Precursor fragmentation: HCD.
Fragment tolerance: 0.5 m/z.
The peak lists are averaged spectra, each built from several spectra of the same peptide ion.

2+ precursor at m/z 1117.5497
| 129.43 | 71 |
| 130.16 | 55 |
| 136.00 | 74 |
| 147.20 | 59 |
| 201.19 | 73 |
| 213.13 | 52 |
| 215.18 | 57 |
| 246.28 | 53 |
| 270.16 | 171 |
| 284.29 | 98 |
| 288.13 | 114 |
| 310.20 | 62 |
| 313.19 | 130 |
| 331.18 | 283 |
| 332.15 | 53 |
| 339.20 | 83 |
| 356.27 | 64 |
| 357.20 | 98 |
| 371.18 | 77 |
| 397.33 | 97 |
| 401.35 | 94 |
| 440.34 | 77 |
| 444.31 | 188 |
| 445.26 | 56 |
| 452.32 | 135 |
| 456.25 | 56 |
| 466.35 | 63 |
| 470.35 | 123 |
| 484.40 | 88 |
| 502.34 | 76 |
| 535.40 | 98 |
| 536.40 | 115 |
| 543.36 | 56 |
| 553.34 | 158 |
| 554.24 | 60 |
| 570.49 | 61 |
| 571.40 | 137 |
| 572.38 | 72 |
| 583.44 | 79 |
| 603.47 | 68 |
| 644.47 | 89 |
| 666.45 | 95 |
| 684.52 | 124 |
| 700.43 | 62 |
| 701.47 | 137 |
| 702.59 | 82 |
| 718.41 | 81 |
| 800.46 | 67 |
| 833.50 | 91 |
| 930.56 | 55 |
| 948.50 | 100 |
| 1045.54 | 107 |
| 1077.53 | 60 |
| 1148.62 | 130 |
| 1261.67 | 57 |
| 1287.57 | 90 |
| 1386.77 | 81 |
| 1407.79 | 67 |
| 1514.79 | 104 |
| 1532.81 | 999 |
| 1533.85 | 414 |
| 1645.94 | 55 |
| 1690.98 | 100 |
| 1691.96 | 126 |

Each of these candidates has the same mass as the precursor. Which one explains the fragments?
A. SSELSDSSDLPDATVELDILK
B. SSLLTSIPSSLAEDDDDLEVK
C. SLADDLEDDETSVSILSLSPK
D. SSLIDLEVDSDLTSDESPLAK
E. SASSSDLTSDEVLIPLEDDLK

Candidate B. Tally of matched b and y ions: 2 for A, 15 for B, 6 for C, 6 for D and 3 for E.

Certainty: very high
Fragment matches: 130.16 -> y1-NH3+ | 246.28 -> y2+ | 270.16 -> b3-H2O+ | 288.13 -> b3+ | 357.20 -> y3-H2O+ | 401.35 -> b4+ | 470.35 -> y4-H2O+ | 484.40 -> b5-H2O+ | 502.34 -> b5+ | 571.40 -> b6-H2O+ | 603.47 -> y5+ | 684.52 -> b7-H2O+ | 700.43 -> y6-H2O+ | 701.47 -> y6-NH3+ | 718.41 -> y6+ | 833.50 -> y7+ | 930.56 -> y8-H2O+ | 948.50 -> y8+ | 1077.53 -> y9+ | 1148.62 -> y10+ | 1261.67 -> y11+ | 1514.79 -> y14-H2O+ | 1532.81 -> y14+ | 1533.85 -> y14+ isotope | 1645.94 -> y15+